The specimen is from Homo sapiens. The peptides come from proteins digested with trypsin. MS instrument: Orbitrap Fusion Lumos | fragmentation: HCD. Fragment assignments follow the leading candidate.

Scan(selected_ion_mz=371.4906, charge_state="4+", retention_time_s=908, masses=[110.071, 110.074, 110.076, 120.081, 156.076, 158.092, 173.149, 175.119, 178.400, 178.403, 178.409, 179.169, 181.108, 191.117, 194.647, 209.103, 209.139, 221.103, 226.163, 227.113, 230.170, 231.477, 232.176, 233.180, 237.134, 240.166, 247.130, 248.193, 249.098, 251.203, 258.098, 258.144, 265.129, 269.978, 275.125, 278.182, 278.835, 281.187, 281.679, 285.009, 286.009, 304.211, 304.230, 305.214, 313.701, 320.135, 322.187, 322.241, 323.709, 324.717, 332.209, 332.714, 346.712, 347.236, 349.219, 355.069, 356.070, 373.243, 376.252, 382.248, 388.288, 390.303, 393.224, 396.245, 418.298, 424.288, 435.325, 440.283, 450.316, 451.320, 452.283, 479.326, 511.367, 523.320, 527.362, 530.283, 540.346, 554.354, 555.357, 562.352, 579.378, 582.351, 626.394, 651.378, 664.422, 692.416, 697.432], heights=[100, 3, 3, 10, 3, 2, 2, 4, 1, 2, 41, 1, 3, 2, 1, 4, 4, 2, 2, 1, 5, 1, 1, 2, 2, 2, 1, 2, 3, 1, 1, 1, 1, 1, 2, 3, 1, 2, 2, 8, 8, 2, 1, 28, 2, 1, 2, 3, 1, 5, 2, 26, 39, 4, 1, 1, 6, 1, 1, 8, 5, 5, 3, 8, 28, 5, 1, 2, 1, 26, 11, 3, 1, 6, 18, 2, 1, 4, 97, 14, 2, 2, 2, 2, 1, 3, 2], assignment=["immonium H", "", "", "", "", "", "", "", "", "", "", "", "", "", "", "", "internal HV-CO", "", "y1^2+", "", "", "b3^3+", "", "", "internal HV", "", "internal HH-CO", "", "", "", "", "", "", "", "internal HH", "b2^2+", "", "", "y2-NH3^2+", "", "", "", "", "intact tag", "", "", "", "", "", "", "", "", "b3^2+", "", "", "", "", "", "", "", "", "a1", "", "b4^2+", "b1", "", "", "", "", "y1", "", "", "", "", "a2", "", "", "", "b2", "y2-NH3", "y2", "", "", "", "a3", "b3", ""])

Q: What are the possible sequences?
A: (tmtpro)-LHHVLQK(tmtpro)
Confidence in the match: 0.90